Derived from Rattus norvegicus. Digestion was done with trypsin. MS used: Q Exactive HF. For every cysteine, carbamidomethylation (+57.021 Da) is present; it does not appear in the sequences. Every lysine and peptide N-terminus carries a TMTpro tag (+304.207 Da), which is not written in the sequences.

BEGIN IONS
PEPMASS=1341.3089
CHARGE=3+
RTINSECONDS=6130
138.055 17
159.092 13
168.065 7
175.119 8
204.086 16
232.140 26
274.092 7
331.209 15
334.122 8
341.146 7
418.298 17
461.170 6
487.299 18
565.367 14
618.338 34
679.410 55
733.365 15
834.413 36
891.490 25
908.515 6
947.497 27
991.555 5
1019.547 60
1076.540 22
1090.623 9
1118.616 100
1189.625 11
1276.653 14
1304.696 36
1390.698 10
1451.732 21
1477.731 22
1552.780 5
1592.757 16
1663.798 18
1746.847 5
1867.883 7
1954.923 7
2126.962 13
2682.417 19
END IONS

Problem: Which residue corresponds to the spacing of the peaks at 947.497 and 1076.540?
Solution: Measured gap 129.043 versus residue mass 129.043: a match to glutamate (E).

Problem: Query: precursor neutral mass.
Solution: Evaluating 3 × (m/z − 1.00728) gives 4020.905 Da.

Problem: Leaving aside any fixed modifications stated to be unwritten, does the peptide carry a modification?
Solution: Yes. Modification list: oxidation on M9.

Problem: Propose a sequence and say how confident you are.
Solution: IFNPDQVWM[Oxidation]TETIGDSGFADSNSLEITDMGVVGR
Confidence: near certain
Other candidates: n/a

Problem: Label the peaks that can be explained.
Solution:
y1+	175.119
y2+	232.140
y3+	331.209
y5+	487.299
y6+	618.338
y7+	733.365
y8+	834.413
y9+	947.497
y10+	1076.540
y11+	1189.625
y12+	1276.653
y13+	1390.698
y14+	1477.731
y15+	1592.757
y16+	1663.798
y18+	1867.883
y19+	1954.923
y21+	2126.962
b1+	418.298
b2+	565.367
b3+	679.410
b5+	891.490
b6+	1019.547
b7+	1118.616
b8+	1304.696
b9+	1451.732
b10+	1552.780
a6+	991.555
a7+	1090.623
int. WM[Oxidation]	334.122
int. PDQ	341.146
immonium W	159.092